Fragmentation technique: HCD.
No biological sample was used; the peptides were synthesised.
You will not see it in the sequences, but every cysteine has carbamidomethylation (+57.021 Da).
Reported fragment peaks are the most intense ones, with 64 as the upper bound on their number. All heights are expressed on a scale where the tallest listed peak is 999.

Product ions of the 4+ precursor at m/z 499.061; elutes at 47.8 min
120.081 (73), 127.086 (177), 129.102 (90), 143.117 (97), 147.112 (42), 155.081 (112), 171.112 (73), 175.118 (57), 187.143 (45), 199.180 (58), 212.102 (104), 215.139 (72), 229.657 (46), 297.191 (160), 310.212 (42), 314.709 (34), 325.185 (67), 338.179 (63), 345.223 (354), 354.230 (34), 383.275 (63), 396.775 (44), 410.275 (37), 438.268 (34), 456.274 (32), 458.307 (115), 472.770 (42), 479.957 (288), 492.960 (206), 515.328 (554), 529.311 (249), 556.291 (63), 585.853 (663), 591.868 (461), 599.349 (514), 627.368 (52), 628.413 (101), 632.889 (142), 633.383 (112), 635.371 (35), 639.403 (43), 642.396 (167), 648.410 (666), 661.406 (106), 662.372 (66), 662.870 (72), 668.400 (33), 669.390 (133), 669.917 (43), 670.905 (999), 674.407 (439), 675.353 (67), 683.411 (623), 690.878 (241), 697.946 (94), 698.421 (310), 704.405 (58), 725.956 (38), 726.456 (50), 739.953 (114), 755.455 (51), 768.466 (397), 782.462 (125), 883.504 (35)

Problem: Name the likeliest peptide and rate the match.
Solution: RLLTDVLSRPLTLGLGLR
Reliability: near certain

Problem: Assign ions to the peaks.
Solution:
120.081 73 n/a
127.086 177 b2-NH3++
129.102 90 n/a
143.117 97 internal LG-CO
147.112 42 n/a
155.081 112 n/a
171.112 73 internal LG
175.118 57 y1+
187.143 45 internal LT-CO
199.180 58 n/a
212.102 104 n/a
215.139 72 internal LT
229.657 46 y4++
297.191 160 n/a
310.212 42 n/a
314.709 34 y6++
325.185 67 n/a
338.179 63 n/a
345.223 354 y3+
354.230 34 n/a
383.275 63 b3+
396.775 44 n/a
410.275 37 n/a
438.268 34 n/a
456.274 32 n/a
458.307 115 y4+
472.770 42 n/a
479.957 288 n/a
492.960 206 n/a
515.328 554 y5+
529.311 249 n/a
556.291 63 n/a
585.853 663 n/a
591.868 461 y11++
599.349 514 b5+
627.368 52 n/a
628.413 101 y6+
632.889 142 b11++
633.383 112 n/a
635.371 35 n/a
639.403 43 y12-H2O++
642.396 167 n/a
648.410 666 y12++
661.406 106 n/a
662.372 66 n/a
662.870 72 n/a
668.400 33 n/a
669.390 133 n/a
669.917 43 n/a
670.905 999 n/a
674.407 439 b12-H2O++
675.353 67 n/a
683.411 623 b12++
690.878 241 n/a
697.946 94 y13++
698.421 310 b6+
704.405 58 n/a
725.956 38 n/a
726.456 50 n/a
739.953 114 b13++
755.455 51 y14++
768.466 397 b14++
782.462 125 n/a
883.504 35 n/a

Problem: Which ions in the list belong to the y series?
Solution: y1, y3, y4, y5, y6, y11, y12, y13 and y14.

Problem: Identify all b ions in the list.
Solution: b3, b5, b6, b11, b12, b13 and b14.